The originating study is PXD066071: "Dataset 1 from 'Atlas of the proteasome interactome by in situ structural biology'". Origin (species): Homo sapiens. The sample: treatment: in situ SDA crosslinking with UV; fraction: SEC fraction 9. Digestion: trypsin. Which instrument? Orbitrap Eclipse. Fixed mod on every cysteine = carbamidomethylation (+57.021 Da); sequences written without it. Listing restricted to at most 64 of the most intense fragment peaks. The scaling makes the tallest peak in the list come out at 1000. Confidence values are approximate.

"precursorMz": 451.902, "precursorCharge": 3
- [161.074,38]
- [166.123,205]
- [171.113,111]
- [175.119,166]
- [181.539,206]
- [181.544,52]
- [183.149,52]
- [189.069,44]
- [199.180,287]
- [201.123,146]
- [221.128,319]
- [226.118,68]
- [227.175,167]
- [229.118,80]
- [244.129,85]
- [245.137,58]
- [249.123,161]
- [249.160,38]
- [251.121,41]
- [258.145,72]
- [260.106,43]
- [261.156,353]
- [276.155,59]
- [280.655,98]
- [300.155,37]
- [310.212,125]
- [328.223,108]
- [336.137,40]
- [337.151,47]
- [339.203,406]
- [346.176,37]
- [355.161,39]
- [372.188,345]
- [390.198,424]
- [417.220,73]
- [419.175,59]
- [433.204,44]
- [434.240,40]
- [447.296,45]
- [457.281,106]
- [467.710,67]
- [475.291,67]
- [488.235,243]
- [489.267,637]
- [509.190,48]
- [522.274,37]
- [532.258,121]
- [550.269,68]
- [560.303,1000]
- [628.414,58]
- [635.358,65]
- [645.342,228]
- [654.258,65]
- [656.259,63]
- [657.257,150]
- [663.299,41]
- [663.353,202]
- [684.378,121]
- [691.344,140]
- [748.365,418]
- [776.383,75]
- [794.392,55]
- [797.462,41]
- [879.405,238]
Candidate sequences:
1. LLTFMGMAVENK [99%]
PTMs: none | Molecular formula: C60H100N14O17S2 | Cleavages seen: 9 of 11 | Observed mass: 1352.684 Da
Peaks accounted for:
560.303 → y5+
489.267 → y4+
390.198 → y3+
748.365 → y7+
261.156 → y2+
372.188 → y3-H2O+
221.128 → internal-TF-CO
199.180 → a2+
879.405 → y8+
645.342 → b6-H2O+
663.353 → b6+
227.175 → b2+
249.123 → internal-TF
201.123 → internal-VE-CO
691.344 → y6+
310.212 → b3-H2O+
171.113 → internal-AV
328.223 → b3+
457.281 → b4-H2O+
280.655 → y5++
244.129 → y2-NH3+
229.118 → internal-VE
776.383 → b7-H2O+
475.291 → b4+
635.358 → a6+
245.137 → y4++
794.392 → b7+
447.296 → a4+
189.069 → internal-MG
260.106 → internal-GMA
336.137 → internal-FMG
161.074 → internal-MG-CO
346.176 → y6++
300.155 → internal-AVE